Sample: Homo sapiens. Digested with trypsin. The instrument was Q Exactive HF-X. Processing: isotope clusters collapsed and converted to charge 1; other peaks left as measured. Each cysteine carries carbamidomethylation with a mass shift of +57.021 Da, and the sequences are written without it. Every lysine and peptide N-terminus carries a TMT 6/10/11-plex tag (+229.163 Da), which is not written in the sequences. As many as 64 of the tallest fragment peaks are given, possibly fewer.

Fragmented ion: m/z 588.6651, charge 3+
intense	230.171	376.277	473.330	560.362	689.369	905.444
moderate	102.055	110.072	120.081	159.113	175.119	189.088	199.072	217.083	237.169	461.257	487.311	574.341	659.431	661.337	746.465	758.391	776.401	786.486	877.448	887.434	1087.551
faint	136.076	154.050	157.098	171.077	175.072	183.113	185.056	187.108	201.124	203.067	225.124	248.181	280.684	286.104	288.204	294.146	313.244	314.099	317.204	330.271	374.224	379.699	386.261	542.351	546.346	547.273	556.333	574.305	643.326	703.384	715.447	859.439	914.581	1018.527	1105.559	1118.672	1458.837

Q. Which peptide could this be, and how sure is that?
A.
1) SGSLDSELSVSPK - 99%

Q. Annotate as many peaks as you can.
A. 473.33 y2, 230.17 tag ion, 905.44 b7, 376.28 y1, 689.37 b5, 560.36 y3, 776.40 b6, 102.06 Imm-E, 1087.55 b9-H2O, 217.08 int SE, 237.17 y2++, 758.39 b6-H2O, 189.09 int SE-CO, 574.34 b4, 887.43 b7-H2O, 461.26 b3, 877.45 a7, 746.47 y5, 199.07 int SE-H2O, 159.11 int SV-CO, 659.43 y4, 187.11 int SV, 1018.53 b8, 203.07 int DS, 201.12 int SL, 546.35 a4, 542.35 y3-H2O, 1105.56 b9, 317.20 b1, 183.11 int SL-H2O, 185.06 int DS-H2O, 175.07 int DS-CO, 280.68 y3++, 556.33 b4-H2O, 374.22 b2

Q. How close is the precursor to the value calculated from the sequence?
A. Error +0.9 ppm vs. calculated m/z 588.6646.

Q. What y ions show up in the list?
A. y1, y2, y3, y4 and y5.

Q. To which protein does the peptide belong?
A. A-kinase anchor protein 13 (AKAP13, Q12802), residues 2718 to 2730.

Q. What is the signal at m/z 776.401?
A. For m/z 776.401, the assignment is b6: the first 6 residues (SGSLDS), charge 1+.